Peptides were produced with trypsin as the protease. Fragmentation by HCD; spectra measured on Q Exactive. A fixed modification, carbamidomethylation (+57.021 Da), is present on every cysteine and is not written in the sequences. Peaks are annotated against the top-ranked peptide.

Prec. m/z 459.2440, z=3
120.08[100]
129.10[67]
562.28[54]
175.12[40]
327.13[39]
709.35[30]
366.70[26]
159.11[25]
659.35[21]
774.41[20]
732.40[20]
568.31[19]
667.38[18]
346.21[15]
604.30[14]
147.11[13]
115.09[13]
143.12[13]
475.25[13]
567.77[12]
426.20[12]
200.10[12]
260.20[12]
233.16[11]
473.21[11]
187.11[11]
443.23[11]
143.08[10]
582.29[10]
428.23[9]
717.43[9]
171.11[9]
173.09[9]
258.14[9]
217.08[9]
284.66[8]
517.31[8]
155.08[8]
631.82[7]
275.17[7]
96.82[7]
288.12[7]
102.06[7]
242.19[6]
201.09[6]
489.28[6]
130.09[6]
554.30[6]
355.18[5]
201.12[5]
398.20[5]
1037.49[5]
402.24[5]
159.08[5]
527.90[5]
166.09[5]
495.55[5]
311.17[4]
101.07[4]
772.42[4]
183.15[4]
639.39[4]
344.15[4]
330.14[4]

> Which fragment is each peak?
101.07 → Imm-Q
102.06 → Imm-E
120.08 → Imm-F
129.10 → y1-H2O
130.09 → y1-NH3
147.11 → y1
242.19 → b2
258.14 → y2-NH3
275.17 → y2
284.66 → b6++
288.12 → SEA internal
327.13 → PGGD internal
346.21 → y3
355.18 → y6++
426.20 → PGGDV internal
475.25 → y4
562.28 → y5
567.77 → y11++
568.31 → b6
631.82 → y12++
667.38 → b7
709.35 → y6
1037.49 → y10

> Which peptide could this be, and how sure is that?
{"IKPGGDVFSEAQK": "confident"}

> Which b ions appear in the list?
b2, b6 and b7.

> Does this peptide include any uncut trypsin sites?
No missed sites.

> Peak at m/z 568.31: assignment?
m/z 568.31: b6, the first 6 residues (IKPGGD), charge 1+.